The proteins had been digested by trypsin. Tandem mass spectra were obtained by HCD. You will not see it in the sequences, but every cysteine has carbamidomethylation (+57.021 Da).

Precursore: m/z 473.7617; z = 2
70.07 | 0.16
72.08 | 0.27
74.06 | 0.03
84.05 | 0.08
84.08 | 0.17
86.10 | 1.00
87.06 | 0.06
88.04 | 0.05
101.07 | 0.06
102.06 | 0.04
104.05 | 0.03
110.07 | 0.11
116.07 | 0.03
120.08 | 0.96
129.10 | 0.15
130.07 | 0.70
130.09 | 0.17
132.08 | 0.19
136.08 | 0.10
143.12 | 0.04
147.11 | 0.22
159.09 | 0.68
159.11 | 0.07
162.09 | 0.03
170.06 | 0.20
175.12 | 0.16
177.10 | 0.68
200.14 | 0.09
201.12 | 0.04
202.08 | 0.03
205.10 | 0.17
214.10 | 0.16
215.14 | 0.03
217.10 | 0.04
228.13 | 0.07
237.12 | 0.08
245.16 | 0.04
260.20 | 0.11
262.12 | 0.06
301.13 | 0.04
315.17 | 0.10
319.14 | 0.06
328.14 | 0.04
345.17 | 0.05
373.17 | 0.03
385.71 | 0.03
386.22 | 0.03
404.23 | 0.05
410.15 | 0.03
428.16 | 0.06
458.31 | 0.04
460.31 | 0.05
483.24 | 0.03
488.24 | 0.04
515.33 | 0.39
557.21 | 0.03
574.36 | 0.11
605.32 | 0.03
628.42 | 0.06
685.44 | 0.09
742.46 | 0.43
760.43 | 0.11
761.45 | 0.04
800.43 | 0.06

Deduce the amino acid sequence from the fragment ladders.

Neutral mass 945.509 Da (precursor m/z 473.7617, 2+).

Here is the y series, read from the C-terminus and starting from water plus a proton (19.018):
y1 147.11: +128.09 = K
y2 260.20: +113.09 = L/I
y4 460.31: +200.11 = a gap that fits L/I + S, or T + V (order open)
y5 574.36: +114.05 = N
y6 760.43: +186.07 = W
Whole peptide (MH+) minus the last y ion: 186.09 = W

Combined: WWN[gap 200.11]LK. These steps give only the mass of each gap. Mass does not tell L from I, so L stands for either.

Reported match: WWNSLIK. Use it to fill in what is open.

Gap 200.11 -> SL (200.116)
Total: 945.507 Da calculated, 945.509 Da from the precursor.

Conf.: very strong, 99%
Ion assignments: immonium L/I (86.10); immonium W (159.09); y1+ (147.11); y1-NH3+ (130.09); immonium K-NH3 (84.08); y1-H2O+ (129.10); y5+ (574.36); y6+ (760.43); y2+ (260.20); internal NSL (315.17); immonium N (87.06); a2+ (345.17); y4+ (460.31); b2+ (373.17); b4-NH3+ (557.21)
Likely interfering peptide: GFGGIGGLLR, charge 2, m/z 473.78; its peaks: y1+ (175.12); b2+ (205.10); b3+ (262.12); b4+ (319.14); y4+ (458.31); y5+ (515.33); y6+ (628.42); y7+ (685.44); y8+ (742.46)